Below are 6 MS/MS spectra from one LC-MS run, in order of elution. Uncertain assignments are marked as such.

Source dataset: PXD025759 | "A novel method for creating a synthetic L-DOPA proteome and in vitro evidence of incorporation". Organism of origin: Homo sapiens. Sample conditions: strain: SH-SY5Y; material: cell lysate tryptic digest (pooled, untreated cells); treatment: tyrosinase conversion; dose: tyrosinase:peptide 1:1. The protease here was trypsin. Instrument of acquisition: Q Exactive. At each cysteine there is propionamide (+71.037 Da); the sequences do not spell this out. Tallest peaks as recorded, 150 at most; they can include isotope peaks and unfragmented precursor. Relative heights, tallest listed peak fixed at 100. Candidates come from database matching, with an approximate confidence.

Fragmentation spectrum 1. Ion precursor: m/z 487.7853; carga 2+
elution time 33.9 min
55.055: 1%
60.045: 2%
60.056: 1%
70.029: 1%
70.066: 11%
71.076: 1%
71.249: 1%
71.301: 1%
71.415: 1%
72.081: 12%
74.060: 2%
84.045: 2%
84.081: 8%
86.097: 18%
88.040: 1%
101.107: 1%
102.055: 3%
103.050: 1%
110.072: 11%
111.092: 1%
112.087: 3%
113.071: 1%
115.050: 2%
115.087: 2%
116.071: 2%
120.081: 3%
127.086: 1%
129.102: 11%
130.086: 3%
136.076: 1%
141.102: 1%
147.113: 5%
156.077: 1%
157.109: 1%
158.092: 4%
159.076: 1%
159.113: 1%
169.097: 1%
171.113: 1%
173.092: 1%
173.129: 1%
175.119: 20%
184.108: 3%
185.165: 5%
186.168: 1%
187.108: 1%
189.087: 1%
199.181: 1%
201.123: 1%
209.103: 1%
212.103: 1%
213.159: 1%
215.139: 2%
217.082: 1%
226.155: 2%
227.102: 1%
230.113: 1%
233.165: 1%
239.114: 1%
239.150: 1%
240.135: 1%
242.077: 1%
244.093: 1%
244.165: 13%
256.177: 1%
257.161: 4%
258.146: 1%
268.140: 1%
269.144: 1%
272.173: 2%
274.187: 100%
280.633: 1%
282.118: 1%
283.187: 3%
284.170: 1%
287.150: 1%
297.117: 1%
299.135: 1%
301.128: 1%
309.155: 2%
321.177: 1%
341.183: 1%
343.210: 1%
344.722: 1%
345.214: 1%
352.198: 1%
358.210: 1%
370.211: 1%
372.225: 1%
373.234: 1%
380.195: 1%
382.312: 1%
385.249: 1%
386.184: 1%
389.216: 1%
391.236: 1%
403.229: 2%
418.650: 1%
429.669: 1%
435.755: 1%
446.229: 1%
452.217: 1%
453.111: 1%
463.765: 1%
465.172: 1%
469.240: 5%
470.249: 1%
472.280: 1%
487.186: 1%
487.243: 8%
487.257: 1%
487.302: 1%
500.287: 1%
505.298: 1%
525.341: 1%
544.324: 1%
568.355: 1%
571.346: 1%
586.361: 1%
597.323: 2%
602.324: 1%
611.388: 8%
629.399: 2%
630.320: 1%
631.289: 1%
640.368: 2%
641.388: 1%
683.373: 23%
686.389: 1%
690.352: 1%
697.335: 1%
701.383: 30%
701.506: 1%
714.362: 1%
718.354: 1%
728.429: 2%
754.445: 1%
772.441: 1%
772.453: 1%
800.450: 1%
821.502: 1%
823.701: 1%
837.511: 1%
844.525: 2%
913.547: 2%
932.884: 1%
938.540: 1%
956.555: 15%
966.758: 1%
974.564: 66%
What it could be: unidentified

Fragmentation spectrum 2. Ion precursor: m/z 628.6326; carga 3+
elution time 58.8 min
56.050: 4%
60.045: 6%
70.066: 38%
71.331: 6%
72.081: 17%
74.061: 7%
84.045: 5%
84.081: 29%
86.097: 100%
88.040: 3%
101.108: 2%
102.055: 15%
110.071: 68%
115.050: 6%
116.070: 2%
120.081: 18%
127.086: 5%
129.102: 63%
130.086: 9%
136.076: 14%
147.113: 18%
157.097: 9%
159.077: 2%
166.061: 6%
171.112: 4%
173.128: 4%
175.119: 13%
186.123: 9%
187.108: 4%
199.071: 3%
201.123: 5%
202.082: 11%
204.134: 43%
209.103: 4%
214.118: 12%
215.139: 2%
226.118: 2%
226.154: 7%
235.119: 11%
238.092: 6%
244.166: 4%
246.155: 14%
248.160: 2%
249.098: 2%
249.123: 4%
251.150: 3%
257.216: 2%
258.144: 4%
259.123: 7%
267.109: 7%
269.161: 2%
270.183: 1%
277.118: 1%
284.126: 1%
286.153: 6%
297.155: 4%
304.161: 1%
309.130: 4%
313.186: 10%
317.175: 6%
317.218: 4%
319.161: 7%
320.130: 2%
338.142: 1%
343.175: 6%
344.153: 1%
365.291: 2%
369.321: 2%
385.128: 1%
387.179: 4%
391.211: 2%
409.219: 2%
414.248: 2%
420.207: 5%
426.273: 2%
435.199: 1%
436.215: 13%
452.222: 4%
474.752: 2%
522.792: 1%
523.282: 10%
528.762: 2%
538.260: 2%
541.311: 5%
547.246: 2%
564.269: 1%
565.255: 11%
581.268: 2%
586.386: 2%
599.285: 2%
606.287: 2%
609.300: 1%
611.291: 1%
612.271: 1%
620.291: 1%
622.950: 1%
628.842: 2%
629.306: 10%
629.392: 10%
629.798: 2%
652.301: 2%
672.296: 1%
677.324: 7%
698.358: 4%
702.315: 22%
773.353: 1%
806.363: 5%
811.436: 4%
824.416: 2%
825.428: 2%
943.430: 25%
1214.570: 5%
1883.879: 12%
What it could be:
* (carb)-LLRDPADASEAHESSSR 70%
Assigned peaks:
| m/z | ion |
|---|---|
| 175.119 | y1 |
| 436.215 | y4 |
| 565.255 | y5 |
| 702.315 | y6 |
| 773.353 | y7 |
| 387.179 | y7^2+ |
| 672.296 | y13^2+ |
| 157.097 | b1 |
| 270.183 | b2 |
| 541.311 | b4 |
| 547.246 | y5-H2O |
| 129.102 | a1 |
| 622.950 | prec-NH3^3+ |
| 1883.879 | prec |
| 159.077 | AS internal |
| 209.103 | AH internal |
| 249.098 | HE-H2O internal |
| 267.109 | HE internal |
| 338.142 | EAH internal |
| 60.045 | imm(S) |
| 70.066 | imm(P) |
| 84.045 | imm(E-H2O) |
| 86.097 | imm(L/I) |
| 88.040 | imm(D) |
| 102.055 | imm(E) |
| 110.071 | imm(H) |

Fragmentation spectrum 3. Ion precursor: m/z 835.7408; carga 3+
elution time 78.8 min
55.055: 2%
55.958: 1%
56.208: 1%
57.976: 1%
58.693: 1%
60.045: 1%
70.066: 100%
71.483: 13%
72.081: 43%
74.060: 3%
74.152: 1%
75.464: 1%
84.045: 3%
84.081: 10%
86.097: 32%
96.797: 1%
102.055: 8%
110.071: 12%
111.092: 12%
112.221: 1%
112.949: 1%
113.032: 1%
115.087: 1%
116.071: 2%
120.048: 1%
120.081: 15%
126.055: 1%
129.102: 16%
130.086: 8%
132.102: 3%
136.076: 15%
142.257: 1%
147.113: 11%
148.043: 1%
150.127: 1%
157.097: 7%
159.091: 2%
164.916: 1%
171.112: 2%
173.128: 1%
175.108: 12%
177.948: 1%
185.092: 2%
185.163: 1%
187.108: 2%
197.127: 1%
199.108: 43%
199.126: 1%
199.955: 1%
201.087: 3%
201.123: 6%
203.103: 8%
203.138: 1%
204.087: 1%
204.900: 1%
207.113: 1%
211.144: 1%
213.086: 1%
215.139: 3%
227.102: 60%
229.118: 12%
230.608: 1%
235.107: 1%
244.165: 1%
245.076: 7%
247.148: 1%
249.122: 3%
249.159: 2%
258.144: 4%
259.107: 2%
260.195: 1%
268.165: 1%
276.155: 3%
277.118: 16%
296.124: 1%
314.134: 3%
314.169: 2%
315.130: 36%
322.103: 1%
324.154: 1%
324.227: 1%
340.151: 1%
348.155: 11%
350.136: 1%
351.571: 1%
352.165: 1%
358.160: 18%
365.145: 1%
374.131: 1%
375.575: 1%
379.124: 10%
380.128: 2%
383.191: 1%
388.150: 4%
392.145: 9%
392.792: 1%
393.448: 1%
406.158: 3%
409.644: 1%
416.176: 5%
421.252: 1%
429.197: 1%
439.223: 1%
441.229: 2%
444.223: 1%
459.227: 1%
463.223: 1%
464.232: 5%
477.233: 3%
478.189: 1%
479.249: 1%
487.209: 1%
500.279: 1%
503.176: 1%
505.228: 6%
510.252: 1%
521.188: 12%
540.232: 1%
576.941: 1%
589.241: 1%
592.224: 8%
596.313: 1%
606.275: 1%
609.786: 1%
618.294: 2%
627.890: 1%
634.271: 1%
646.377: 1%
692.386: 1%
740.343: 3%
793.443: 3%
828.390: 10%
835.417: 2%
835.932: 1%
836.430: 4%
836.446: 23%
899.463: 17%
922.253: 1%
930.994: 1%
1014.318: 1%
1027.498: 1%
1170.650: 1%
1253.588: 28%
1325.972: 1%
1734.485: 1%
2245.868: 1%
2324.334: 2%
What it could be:
* TTM(ox)IIDHVVPEPESSLTEAYEK 80%
Assigned peaks:
| m/z | ion |
|---|---|
| 147.113 | y1 |
| 74.060 | y1^2+ |
| 276.155 | y2 |
| 439.223 | y3 |
| 510.252 | y4 |
| 740.343 | y6 |
| 1027.498 | y9 |
| 1253.588 | y11 |
| 203.103 | b2 |
| 350.136 | b3 |
| 463.223 | b4 |
| 828.390 | b7 |
| 464.232 | b8^2+ |
| 129.102 | y1-H2O |
| 130.086 | y1-NH3 |
| 258.144 | y2-H2O |
| 618.294 | y11-H2O^2+ |
| 185.092 | b2-H2O |
| 175.108 | a2 |
| 173.128 | SL-CO internal |
| 197.127 | VP internal |
| 199.108 | PE-CO internal |
| 201.087 | EA internal |
| 201.123 | SL internal |
| 207.113 | AY-CO internal |
| 215.139 | LT internal |
| 227.102 | PE internal |
| 229.118 | ID internal |
| 235.107 | AY internal |
| 296.124 | PES-H2O internal |
| 314.134 | PES internal |
| 324.154 | PEP internal |
| 540.232 | PEPES internal |
| 60.045 | imm(S) |
| 70.066 | imm(P) |
| 72.081 | imm(V) |
| 84.045 | imm(E-H2O) |
| 84.081 | imm(K-NH3) |
| 86.097 | imm(L/I) |
| 102.055 | imm(E) |
| 110.071 | imm(H) |
| 136.076 | imm(Y) |

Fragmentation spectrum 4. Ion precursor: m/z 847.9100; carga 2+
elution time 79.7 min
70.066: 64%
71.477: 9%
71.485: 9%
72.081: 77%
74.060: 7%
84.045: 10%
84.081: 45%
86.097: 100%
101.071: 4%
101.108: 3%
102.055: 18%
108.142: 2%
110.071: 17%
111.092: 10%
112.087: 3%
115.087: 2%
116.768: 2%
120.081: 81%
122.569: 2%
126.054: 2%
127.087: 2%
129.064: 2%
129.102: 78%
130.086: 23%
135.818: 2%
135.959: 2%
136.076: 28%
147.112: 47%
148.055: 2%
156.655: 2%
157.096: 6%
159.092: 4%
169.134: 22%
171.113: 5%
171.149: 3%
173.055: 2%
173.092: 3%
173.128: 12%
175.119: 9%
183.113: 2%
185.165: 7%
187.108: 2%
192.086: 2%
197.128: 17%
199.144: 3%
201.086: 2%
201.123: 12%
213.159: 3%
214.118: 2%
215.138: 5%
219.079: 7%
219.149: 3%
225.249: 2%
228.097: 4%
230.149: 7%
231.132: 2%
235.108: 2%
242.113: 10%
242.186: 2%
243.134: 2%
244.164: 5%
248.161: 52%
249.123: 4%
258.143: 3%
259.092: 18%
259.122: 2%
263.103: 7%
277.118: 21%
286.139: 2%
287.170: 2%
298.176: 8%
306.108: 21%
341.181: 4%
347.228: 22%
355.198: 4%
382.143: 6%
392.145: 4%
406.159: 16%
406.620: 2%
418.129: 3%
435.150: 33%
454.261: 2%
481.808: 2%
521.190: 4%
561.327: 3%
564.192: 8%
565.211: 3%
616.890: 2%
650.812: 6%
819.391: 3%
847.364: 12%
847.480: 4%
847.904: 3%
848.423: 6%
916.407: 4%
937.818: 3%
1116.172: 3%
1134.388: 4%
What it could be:
* (carb)-DFEELKAEEVDVTK 85%
Assigned peaks:
| m/z | ion |
|---|---|
| 147.112 | y1 |
| 248.161 | y2 |
| 347.228 | y3 |
| 561.327 | y5 |
| 306.108 | b2 |
| 435.150 | b3 |
| 564.192 | b4 |
| 129.102 | y1-H2O |
| 130.086 | y1-NH3 |
| 230.149 | y2-H2O |
| 231.132 | y2-NH3 |
| 847.904 | prec^2+ |
| 173.092 | AE-CO internal |
| 173.128 | VT-CO internal |
| 183.113 | VT-H2O internal |
| 201.086 | AE internal |
| 201.123 | VT internal |
| 215.138 | EL-CO internal |
| 242.186 | LK internal |
| 243.134 | EL internal |
| 249.123 | FE-CO internal |
| 259.092 | EE internal |
| 277.118 | FE internal |
| 406.159 | FEE internal |
| 72.081 | imm(V) |
| 74.060 | imm(T) |
| 84.045 | imm(E-H2O) |
| 84.081 | imm(K-NH3) |
| 86.097 | imm(L/I) |
| 101.108 | imm(K) |
| 102.055 | imm(E) |
| 120.081 | imm(F) |

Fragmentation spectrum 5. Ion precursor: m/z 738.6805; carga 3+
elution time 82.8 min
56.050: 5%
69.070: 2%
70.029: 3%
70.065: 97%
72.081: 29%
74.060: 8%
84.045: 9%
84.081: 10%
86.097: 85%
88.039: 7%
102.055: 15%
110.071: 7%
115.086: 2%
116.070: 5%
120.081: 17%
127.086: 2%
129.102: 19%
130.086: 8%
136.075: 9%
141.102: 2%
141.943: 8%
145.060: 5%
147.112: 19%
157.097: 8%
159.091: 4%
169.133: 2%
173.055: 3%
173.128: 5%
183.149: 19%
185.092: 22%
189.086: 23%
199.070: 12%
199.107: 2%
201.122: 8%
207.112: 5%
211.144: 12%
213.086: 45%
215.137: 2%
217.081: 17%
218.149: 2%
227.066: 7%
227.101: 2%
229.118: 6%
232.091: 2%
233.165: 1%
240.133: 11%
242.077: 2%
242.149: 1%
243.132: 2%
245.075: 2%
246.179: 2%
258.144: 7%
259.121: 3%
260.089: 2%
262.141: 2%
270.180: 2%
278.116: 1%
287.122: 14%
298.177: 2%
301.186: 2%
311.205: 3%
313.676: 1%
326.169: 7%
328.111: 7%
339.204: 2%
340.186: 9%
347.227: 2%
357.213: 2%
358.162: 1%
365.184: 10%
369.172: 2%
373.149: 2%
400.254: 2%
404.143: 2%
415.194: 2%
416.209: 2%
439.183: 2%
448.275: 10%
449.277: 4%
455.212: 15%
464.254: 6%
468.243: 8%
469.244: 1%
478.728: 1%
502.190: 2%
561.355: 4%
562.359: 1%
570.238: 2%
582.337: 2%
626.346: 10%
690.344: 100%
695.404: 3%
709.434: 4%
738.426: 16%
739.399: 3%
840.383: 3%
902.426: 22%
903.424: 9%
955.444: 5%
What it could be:
* VGTVEWADPIEDPDPEVM(ox)AK 99%
Assigned peaks:
| m/z | ion |
|---|---|
| 147.112 | y1 |
| 74.060 | y1^2+ |
| 218.149 | y2 |
| 365.184 | y3 |
| 464.254 | y4 |
| 690.344 | y6 |
| 902.426 | y8 |
| 157.097 | b2 |
| 258.144 | b3 |
| 357.213 | b4 |
| 955.444 | b9 |
| 130.086 | y1-NH3 |
| 201.122 | y2-NH3 |
| 301.186 | y3-CH4SO |
| 400.254 | y4-CH4SO |
| 626.346 | y6-CH4SO |
| 240.133 | b3-H2O |
| 339.204 | b4-H2O |
| 468.243 | b5-H2O |
| 840.383 | b8-H2O |
| 129.102 | a2 |
| 183.149 | PI-CO internal |
| 185.092 | DP-CO internal |
| 199.107 | PE-CO internal |
| 211.144 | PI internal |
| 213.086 | DP internal |
| 215.137 | IE-CO internal |
| 217.081 | ED-CO internal |
| 227.066 | ED-H2O internal |
| 227.101 | PE internal |
| 229.118 | VE internal |
| 243.132 | IE internal |
| 245.075 | ED internal |
| 326.169 | DPI internal |
| 328.111 | DPD internal |
| 340.186 | PIE internal |
| 358.162 | IED internal |
| 373.149 | WAD internal |
| 415.194 | VEW internal |
| 439.183 | PDPE internal |
| 455.212 | DPIE internal |
| 502.190 | EWAD internal |
| 70.065 | imm(P) |
| 72.081 | imm(V) |
| 84.045 | imm(E-H2O) |
| 84.081 | imm(K-NH3) |
| 86.097 | imm(L/I) |
| 88.039 | imm(D) |
| 102.055 | imm(E) |
| 159.091 | imm(W) |
| 469.244 | b5-H2O 13C |
| 903.424 | y8 13C |

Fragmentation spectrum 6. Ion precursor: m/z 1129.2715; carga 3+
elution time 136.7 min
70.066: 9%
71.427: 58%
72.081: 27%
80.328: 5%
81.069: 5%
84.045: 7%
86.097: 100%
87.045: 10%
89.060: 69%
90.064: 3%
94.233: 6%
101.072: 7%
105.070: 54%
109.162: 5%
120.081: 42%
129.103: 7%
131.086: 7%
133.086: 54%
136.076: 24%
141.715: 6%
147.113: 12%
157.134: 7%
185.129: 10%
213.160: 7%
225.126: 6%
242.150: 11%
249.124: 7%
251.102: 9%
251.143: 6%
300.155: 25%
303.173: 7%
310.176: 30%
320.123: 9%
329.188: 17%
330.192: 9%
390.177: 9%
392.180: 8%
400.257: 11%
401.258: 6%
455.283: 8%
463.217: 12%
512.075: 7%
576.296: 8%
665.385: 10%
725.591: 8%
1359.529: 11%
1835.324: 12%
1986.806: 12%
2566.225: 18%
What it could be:
* ALDYLSTCIDQVQTFGDILQLVIVELIYK selected as M+1 85%
Assigned peaks:
| m/z | ion |
|---|---|
| 147.113 | y1 |
| 310.176 | y2 |
| 665.385 | y5 |
| 185.129 | b2 |
| 300.155 | b3 |
| 463.217 | b4 |
| 129.103 | y1-H2O |
| 157.134 | a2 |
| 320.123 | FGD internal |
| 392.180 | LDY internal |
| 455.283 | IVEL internal |
| 72.081 | imm(V) |
| 84.045 | imm(E-H2O) |
| 86.097 | imm(L/I) |
| 101.072 | imm(Q) |
| 120.081 | imm(F) |
| 136.076 | imm(Y) |